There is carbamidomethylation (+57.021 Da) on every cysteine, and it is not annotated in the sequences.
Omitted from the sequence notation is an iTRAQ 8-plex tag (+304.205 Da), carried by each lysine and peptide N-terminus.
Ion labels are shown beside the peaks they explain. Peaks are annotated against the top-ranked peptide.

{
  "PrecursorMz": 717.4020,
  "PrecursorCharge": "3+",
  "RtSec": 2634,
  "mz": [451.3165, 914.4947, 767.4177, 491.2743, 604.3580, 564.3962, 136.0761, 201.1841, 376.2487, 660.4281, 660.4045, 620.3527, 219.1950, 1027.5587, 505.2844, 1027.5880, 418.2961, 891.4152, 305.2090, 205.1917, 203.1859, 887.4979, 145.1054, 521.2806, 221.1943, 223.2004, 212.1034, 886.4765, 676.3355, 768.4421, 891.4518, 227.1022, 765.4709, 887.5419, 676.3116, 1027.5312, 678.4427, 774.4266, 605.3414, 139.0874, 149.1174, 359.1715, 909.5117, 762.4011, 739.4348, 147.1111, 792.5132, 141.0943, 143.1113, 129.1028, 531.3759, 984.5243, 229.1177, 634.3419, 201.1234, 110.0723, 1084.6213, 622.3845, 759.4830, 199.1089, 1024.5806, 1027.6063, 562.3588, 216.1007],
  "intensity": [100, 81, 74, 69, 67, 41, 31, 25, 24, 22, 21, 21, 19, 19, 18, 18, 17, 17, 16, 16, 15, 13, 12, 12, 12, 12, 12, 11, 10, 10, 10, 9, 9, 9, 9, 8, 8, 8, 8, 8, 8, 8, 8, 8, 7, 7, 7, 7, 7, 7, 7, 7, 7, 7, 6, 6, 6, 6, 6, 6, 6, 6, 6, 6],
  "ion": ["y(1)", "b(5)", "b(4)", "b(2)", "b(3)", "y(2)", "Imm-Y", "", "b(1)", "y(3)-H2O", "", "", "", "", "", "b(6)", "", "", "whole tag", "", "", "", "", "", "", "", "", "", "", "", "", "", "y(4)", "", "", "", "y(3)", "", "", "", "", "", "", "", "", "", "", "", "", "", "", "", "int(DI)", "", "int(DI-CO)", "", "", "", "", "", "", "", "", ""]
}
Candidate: ADIYFLVDGSSNIK
Reliability: very strong
Runners-up: none
Chemical formula: C84[13C]14H156N22[15N]2O29
Calculated mass: 2149.1880 Da
Mass error: -1.8 ppm
Explained intensity: 53%
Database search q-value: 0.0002
From protein: Collagen alpha-4(VI) chain-like (COL6A3, A0ABI7ZRI3)
Position in protein: 646-659
Taxon: Felis catus

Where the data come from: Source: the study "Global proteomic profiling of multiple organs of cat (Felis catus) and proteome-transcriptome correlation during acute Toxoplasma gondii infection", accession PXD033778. The biological source of the sample is Felis catus. Digested with trypsin. Measurements were performed with TripleTOF 5600 as the instrument.